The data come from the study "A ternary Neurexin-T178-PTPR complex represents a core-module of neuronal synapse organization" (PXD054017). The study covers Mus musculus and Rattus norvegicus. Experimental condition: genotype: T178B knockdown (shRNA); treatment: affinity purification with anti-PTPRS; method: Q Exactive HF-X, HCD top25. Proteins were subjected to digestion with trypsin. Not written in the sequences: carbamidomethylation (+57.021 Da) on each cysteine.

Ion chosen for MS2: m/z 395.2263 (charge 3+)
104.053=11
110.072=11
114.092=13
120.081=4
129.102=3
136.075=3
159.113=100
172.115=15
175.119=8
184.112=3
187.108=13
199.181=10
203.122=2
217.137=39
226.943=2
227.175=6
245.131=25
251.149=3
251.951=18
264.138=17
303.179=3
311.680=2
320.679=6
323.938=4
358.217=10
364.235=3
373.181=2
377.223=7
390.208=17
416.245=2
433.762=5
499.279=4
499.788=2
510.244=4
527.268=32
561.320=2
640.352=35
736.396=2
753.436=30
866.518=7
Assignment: SVMLLLHSQR
Estimated confidence: confident, 99%
Other contenders: none in contention
Mods: none; Molecular formula: C51H90N16O14S; Monoisotopic mass: 1182.6543 Da; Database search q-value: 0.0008; Order not shown by the fragments: S1-V2
Peak assignments:
104.053  imm M
110.072  imm H
159.113  a2+
175.119  y1+
187.108  b2+
199.181  int(LL-CO)
217.137  int(ML-CO)
227.175  int(LL)
245.131  int(ML)
251.149  int(LH)
264.138  y4++
303.179  y2+
311.680  y5-H2O++
320.679  y5++
358.217  int(MLL)
364.235  int(LLH)
373.181  y3-NH3+
377.223  y6++
390.208  y3+
433.762  y7++
499.279  y8++
510.244  y4-NH3+
527.268  y4+
640.352  y5+
753.436  y6+
866.518  y7+